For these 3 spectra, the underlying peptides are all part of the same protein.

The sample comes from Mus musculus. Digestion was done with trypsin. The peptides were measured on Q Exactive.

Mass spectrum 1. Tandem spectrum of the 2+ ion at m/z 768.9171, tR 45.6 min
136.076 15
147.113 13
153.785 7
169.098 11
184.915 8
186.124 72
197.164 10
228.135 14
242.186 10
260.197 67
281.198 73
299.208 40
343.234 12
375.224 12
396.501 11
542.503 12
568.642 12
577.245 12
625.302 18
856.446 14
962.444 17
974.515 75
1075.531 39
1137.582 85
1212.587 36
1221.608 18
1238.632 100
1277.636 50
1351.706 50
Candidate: GKLTYTQQLEDLK (99%)
Annotation: {"Imm-Y": 136.076, "y1": 147.113, "b2-NH3": 169.098, "b2": 186.124, "y2-H2O": 242.186, "y2": 260.197, "b3-H2O": 281.198, "b3": 299.208, "int KLT": 343.234, "y3": 375.224, "y7-NH3": 856.446, "y8": 974.515, "y9": 1137.582, "y10-NH3": 1221.608, "y10": 1238.632, "b11": 1277.636, "y11": 1351.706}

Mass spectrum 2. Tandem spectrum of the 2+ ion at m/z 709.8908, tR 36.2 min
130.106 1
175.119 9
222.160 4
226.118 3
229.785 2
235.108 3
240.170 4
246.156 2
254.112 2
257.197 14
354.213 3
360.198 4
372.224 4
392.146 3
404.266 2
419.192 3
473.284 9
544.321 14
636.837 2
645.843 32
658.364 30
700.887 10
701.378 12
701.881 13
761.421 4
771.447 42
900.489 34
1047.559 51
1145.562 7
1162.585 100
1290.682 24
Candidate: KKDFELNALNAR (99%)
Annotation: {"y1": 175.119, "b2-NH3": 240.170, "y2": 246.156, "b2": 257.197, "b3-H2O": 354.213, "y3": 360.198, "b3": 372.224, "int DFE": 392.146, "y4": 473.284, "y5": 544.321, "y11-H2O^2": 636.837, "y11^2": 645.843, "y6": 658.364, "prec-H2O^2": 700.887, "prec-NH3^2": 701.378, "prec-NH3^2 M+1": 701.881, "b6": 761.421, "y7": 771.447, "y8": 900.489, "y9": 1047.559, "y10-NH3": 1145.562, "y10": 1162.585, "y11": 1290.682}

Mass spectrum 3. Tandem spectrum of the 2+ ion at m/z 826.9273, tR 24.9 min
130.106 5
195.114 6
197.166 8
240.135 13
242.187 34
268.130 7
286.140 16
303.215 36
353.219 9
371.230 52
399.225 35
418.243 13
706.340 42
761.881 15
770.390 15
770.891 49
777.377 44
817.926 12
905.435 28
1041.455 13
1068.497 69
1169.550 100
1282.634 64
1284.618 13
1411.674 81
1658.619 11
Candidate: IKELTYQTEEDRK (99%)
Annotation: {"b2": 242.187, "y2": 303.215, "b3-H2O": 353.219, "b3": 371.230, "y3": 418.243, "y11^2": 706.340, "y12-NH3^2": 761.881, "y12^2": 770.390, "y6": 777.377, "prec-H2O^2": 817.926, "y7": 905.435, "y8": 1068.497, "y9": 1169.550, "y10": 1282.634, "y11": 1411.674}

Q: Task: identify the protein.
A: Myosin-7 (Myh7, Q91Z83).